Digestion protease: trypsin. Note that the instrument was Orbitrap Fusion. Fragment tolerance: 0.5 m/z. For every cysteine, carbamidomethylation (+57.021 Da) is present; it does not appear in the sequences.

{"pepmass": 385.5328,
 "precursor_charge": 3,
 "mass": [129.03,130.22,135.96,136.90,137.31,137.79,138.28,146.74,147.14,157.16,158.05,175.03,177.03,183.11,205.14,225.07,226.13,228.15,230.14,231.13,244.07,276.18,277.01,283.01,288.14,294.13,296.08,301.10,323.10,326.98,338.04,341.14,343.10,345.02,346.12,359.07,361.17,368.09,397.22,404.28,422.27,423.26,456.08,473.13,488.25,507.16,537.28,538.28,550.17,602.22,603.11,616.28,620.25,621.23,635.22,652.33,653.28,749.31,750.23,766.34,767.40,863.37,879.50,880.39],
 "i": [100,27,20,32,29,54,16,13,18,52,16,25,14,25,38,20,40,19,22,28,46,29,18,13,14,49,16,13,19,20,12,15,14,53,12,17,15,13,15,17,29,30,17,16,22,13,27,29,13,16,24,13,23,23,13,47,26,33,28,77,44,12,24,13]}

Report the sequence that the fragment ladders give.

Precursor m/z = 385.5328, charge = 3+, neutral mass = 1153.577 Da.

From a start of water plus a proton (19.018), the y ions read from the C-terminal end:
y1 147.14: +128.12 = K/Q
y2 294.13: +146.99 = F
y3 422.27: +128.14 = K/Q
y4 537.28: +115.01 = D
y5 652.33: +115.05 = D
y6 766.34: +114.01 = N
y7 879.50: +113.16 = L/I
The gap from the last y ion to the whole peptide (MH+) is 275.08, which corresponds to possibly C(+57.02) + D, or F + K/Q, or K/Q + M(+15.99)

b series, N-terminal residue first, counted from a proton (1.007):
b2 205.14: +204.13 = possibly F + G, or G + M(+15.99)
b3 276.18: +71.04 = A

The steps fix [204.13 Da]ALNDD(K/Q)F(K/Q), where a mass stands for residues that they leave open. Each L may be isoleucine.

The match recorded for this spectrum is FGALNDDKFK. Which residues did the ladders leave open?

FG accounts for the 204.13 gap (calc. 204.090).
Total: 1153.577 Da calculated, 1153.577 Da from the precursor.

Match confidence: 0.99
Peak assignments:
- y1-H2O, 129.03
- y6, 766.34
- y2, 294.13
- y5, 652.33
- y6 M+1, 767.40
- b2, 205.14
- b3, 276.18
- y3, 422.27
- y4, 537.28
- y5 M+1, 653.28
- y7, 879.50
- y5++, 326.98
- y1, 147.14
- y3-H2O, 404.28
- y7 M+1, 880.39